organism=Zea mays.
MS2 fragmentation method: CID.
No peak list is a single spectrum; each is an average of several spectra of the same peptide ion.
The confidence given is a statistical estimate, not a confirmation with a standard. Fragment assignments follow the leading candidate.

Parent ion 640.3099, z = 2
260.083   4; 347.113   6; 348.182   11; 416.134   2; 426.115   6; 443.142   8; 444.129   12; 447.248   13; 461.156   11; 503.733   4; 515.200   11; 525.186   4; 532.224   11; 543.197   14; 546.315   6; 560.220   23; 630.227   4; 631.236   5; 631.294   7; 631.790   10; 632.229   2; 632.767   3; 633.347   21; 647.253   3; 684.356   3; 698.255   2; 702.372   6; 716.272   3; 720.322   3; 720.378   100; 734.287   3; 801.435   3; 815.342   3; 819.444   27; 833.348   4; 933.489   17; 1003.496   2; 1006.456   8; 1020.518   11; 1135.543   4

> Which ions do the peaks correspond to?
348.182 = y4, 447.248 = y5 +V, 546.315 = y6 +V, 633.347 = y7 +S, 720.378 = y8 +S, 819.444 = y9 +V, 933.489 = y10 +N, 1020.518 = y11 +S, 1135.543 = y12 +D, 260.083 = b3 +SGD, 347.113 = b4 +S, 461.156 = b5 +N, 560.220 = b6 +V, 647.253 = b7 +S, 734.287 = b8 +S, 833.348 = b9 +V, 702.372 = y8-H2O, 801.435 = y9-H2O, 1003.496 = y11-NH3, 443.142 = b5-H2O, 444.129 = b5-NH3, 543.197 = b6-NH3, 630.227 = b7-NH3, 716.272 = b8-H2O, 815.342 = b9-H2O, 532.224 = a6, 631.294 = precursor-H2O++, 631.790 = precursor-NH3++

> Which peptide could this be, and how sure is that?
SGDSNVSSVVSGGK
Estimated probability: 0.99
Alternatives: -

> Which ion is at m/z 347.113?
m/z 347.113 corresponds to b4, i.e. the first 4 residues (SGDS), charge 1+.